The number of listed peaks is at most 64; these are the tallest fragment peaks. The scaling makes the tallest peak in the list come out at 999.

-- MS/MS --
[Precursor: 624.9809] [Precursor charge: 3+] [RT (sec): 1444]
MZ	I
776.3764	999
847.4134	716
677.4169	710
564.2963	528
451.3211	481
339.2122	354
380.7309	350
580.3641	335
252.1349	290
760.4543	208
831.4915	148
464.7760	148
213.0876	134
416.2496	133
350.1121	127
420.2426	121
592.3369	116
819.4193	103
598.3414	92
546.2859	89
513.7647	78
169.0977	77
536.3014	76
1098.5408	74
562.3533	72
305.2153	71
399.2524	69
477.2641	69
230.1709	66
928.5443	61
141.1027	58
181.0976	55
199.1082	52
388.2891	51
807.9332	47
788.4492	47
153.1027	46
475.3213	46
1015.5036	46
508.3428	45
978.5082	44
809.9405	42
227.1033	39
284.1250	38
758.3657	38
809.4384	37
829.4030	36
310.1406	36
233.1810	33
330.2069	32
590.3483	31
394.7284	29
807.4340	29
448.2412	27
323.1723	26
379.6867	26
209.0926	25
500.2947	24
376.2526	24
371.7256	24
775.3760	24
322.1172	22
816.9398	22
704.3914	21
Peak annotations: y1 = 451.3211 | y2 = 580.3641 | y3 = 677.4169 | y3++ = 339.2122 | y6++ = 513.7647 | b1 = 420.2426 | b2 = 477.2641 | b3 = 564.2963 | b5 = 776.3764 | b6 = 847.4134 | b8 = 1015.5036 | y2-H2O = 562.3533 | y3-H2O++ = 330.2069 | y4-H3PO4 = 760.4543 | y4-H3PO4++ = 380.7309 | y5-H3PO4 = 831.4915 | y5-H3PO4++ = 416.2496 | y6-H3PO4 = 928.5443 | y6-H3PO4++ = 464.7760 | y7-H3PO4++ = 500.2947 | b3-H2O = 546.2859 | b5-H2O = 758.3657 | b6-H2O = 829.4030 | b9-H3PO4 = 1098.5408 | a3 = 536.3014 | a6 = 819.4193 | int. AP-CO = 141.1027 | int. AP = 169.0977 | int. PE-CO = 199.1082 | int. PE-H2O = 209.0926 | int. PD = 213.0876 | int. PE = 227.1033 | int. PDA = 284.1250 | int. PAT(ph) = 350.1121 | cleaved tag = 305.2153
Matches: {"(tmtpro)-DGSPDAPAT(ph)PEK(tmtpro)": 0.99}
PTMs: a TMTpro tag on the N-terminus, phosphorylation on T9 and a TMTpro tag on K12
Formula: C65[13C]14H128N15[15N]4O30P
Intensity explained: 82%
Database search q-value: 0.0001
Protein match: Microtubule-associated protein 2 (Map2, P20357)
Location: 1350-1361
Species: Mus musculus
Neutral mass: 1871.921 Da

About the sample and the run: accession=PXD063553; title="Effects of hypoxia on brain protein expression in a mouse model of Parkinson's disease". The sample was obtained from Mus musculus. The study tests whether chronic continuous hypoxia (11% oxygen) prevents neurodegeneration in a mouse Parkinson's disease model made by intrastriatal injection of alpha-synuclein preformed fibrils, with alpha-synuclein monomer as the control. Substantia nigra proteomes and phosphoproteomes from four groups (monomer or fibril injection, each under normoxia or hypoxia) were quantified by TMTpro multiplexing. Proteins were digested with trypsin. Fragmentation | HCD.